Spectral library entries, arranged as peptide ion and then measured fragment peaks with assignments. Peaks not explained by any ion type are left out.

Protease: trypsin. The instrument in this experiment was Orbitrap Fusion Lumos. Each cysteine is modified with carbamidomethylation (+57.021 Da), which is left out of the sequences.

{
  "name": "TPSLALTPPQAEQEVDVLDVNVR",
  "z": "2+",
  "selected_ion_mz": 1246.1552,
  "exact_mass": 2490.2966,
  "peakList": [[171.112, 3, "a2"], [175.118, 3, "y1"], [185.128, 2, "LA internal"], [199.107, 5, "b2"], [268.129, 6, "b3-H2O"], [268.163, 2, "ALT-H2O internal"], [280.165, 5, "PSL-H2O internal"], [286.139, 6, "b3"], [286.173, 3, "ALT internal"], [298.176, 5, "PSL internal"], [369.213, 10, "PSLA internal"], [381.214, 5, "b4-H2O"], [388.232, 2, "y3"], [399.222, 4, "b4"], [442.264, 3, "a5"], [452.247, 9, "b5-H2O"], [470.260, 12, "b5"], [487.297, 27, "y4"], [523.249, 3, "PPQAE internal"], [555.351, 4, "a6"], [565.334, 8, "b6-H2O"], [583.344, 8, "b6"], [602.323, 4, "y5"], [666.382, 4, "b7-H2O"], [684.387, 2, "b7"], [715.411, 4, "y6"], [814.477, 19, "y7"], [929.502, 8, "y8"], [1028.566, 4, "y9"], [1285.672, 3, "y11"], [1414.714, 2, "y12"], [1485.751, 7, "y13"], [1807.913, 100, "y16"]]
}
Match confidence: secure, 99%

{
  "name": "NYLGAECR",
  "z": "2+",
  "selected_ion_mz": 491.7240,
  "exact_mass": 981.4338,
  "peakList": [[112.087, 2, "immonium R-NH3"], [133.043, 20, "immonium C(cam)"], [136.076, 31, "immonium Y"], [157.108, 2, "y1-H2O"], [158.092, 4, "y1-NH3"], [175.119, 15, "y1"], [250.118, 77, "a2"], [261.087, 3, "b2-NH3"], [278.114, 20, "b2"], [318.121, 5, "y2-NH3"], [335.149, 20, "y2"], [373.188, 3, "b3-H2O"], [391.196, 11, "b3"], [464.192, 3, "y3"], [535.229, 9, "y4"], [575.226, 4, "y5-NH3"], [592.249, 100, "y5"], [688.309, 2, "y6-NH3"], [705.333, 87, "y6"]]
}
Match confidence: secure, 99%